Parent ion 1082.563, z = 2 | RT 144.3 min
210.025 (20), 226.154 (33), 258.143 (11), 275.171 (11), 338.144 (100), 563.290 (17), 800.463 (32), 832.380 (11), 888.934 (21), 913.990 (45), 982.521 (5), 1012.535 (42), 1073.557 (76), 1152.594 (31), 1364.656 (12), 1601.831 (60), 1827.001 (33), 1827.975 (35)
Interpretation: EAHPKPFMTLPDGQNLIQK
Chance of being right: 0.90
Mods: none | Elemental formula: C97H154N26O28S | Calculated mass: 2163.1147 Da | Explained intensity: 89% | Backbone bonds with an ion: 7 of 18 | Species: Pseudomonas putida | Precursor neutral mass: 2163.111 Da | Stretches of unproven order: E1-A2, P4-K5, P6-L10, P11-D12, G13-L16, Q18-K19
Explained peaks: 226.154: internal-PK, 258.143: y2-NH3, 275.171: y2, 338.144: b3, 563.290: b5, 800.463: y7, 888.934: b16++, 913.990: y16++, 982.521: y17++, 1012.535: y9, 1073.557: precursor-H2O++, 1152.594: b10, 1364.656: b12, 1601.831: y14, 1827.001: y16

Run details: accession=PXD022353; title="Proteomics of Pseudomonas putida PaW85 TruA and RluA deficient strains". Species of origin: Pseudomonas putida KT2440. The sample: strain: PaW85 (KT2440 isogenic); material: whole cells; genotype: rluA deletion; medium: M9 glucose + casamino acids; time: mid-log phase. The proteins had been digested by trypsin. Measurements were performed with LTQ Orbitrap XL as the instrument.